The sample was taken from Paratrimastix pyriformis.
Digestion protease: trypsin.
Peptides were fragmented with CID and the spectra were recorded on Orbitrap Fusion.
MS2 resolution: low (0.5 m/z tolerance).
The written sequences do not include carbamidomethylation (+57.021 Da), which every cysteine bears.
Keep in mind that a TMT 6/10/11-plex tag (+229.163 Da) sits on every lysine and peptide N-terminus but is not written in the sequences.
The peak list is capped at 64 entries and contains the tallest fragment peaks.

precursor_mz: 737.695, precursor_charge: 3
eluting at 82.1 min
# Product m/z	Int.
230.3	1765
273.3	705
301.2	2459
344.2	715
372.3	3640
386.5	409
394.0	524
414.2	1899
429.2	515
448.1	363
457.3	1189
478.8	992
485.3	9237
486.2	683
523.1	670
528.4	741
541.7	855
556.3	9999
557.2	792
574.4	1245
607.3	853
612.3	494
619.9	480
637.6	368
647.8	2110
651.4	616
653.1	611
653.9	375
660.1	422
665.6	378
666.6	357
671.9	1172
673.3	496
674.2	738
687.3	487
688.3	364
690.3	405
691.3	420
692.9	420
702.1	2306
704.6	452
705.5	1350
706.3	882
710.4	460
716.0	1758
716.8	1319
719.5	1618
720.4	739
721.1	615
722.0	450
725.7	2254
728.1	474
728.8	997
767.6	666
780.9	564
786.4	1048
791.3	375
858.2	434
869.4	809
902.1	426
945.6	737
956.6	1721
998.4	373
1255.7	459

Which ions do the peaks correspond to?
651.4 (y5+), 869.4 (y7+), 998.4 (y8+), 1255.7 (y11+), 301.2 (b1+), 687.3 (b6+), 786.4 (b7+), 956.6 (b9+), 478.8 (b9++), 607.3 (b12++), 671.9 (b13++), 780.9 (b15++), 902.1 (b17++), 945.6 (b18++), 485.3 (b3-NH3+), 612.3 (b5-H2O+), 273.3 (a1+), 556.3 (y9++ or b4-NH3+), 486.2 (b3-NH3+ 13C)

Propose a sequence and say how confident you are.
ASNAGGVAVSGLEMSQNSM(ox)R (99%)

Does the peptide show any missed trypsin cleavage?
No.